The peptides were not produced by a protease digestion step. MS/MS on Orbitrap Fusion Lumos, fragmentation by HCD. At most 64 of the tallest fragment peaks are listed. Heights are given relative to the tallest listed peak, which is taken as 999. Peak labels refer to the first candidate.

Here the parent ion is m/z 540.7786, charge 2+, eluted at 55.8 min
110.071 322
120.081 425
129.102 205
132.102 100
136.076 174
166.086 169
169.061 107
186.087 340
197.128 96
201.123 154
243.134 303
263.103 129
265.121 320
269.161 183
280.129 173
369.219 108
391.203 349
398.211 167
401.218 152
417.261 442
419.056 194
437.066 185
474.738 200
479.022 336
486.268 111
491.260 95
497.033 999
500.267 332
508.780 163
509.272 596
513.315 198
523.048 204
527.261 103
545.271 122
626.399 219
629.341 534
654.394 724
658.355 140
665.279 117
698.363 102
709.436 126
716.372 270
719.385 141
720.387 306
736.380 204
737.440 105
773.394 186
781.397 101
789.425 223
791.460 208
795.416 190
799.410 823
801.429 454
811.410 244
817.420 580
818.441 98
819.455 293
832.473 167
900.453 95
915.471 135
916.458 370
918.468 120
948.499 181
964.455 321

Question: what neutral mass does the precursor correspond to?
1079.543 Da. Working: subtract the proton mass 1.00728 from the m/z, then multiply by 2.

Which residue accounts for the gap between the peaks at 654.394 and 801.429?
The spacing of 147.035 matches methionine (M) with oxidation, whose residue mass is 147.035.

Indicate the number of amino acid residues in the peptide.
Residue count: 9.

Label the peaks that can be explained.
120.081 [Imm-F] | 166.086 [y1] | 263.103 [y2-NH3] | 280.129 [y2] | 401.218 [b7²⁺] | 508.780 [precursor-CH4SO²⁺] | 626.399 [a6] | 654.394 [b6] | 801.429 [b7] | 915.471 [b8]

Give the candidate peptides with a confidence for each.
SRTPVLM(ox)NF
Certainty: very strong